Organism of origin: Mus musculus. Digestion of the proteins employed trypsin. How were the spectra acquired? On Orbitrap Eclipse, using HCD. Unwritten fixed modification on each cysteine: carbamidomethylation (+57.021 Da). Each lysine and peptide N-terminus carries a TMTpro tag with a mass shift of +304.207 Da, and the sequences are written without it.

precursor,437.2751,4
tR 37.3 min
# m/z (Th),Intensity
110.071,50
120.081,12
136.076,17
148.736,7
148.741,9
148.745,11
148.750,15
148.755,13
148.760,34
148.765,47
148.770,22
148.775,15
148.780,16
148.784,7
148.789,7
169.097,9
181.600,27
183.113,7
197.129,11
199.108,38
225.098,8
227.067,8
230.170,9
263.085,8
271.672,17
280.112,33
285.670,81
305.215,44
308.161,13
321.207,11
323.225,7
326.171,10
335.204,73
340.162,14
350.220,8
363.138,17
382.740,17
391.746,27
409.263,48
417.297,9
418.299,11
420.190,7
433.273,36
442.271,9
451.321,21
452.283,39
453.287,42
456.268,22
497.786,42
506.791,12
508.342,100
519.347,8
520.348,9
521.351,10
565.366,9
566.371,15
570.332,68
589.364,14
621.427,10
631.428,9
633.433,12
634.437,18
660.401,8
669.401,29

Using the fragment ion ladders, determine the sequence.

For the precursor at m/z 437.2751 in charge state 4+, the neutral mass is 1745.071 Da.

y ladder from the C-terminus, baseline water + proton = 19.018:
y1 451.321: +432.303 = K(+304.21)
y2 508.342: +57.021 = G
y3 621.427: +113.085 = L/I
From the last y ion to the whole peptide (MH+): 1124.65 = an open gap

The b-ion series, read from the N-terminus, with a start of 1.007 (one proton):
b1 433.273: +432.266 = Q with the terminal +304.21
b2 570.332: +137.059 = H
b3 669.401: +99.069 = V

Between the cleavages of b 669.401 and y 621.427, by the precursor mass: 456.26 = an open gap

Reading, N- to C-terminus: QHV{456.26}LGK (unresolved stretches are given as masses). Leu and Ile weigh the same, so both are written L.

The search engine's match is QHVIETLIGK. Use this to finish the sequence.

The gap of 456.26 is IETL, calculated 456.258.
Its calculated mass is 1745.070 Da, and the precursor gives 1745.071.

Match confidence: 0.99
Peak identities:
451.321,y1 +K
508.342,y2 +G
621.427,y3 +I
433.273,b1 +Q
570.332,b2 +H
285.670,b2(2+)
669.401,b3 +V
335.204,b3(2+)
391.746,b4(2+) +I
456.268,b5(2+) +E
506.791,b6(2+) +T
382.740,b4-H2O(2+)
497.786,b6-H2O(2+)
350.220,internal-HVI
110.071,immonium H
305.215,tag ion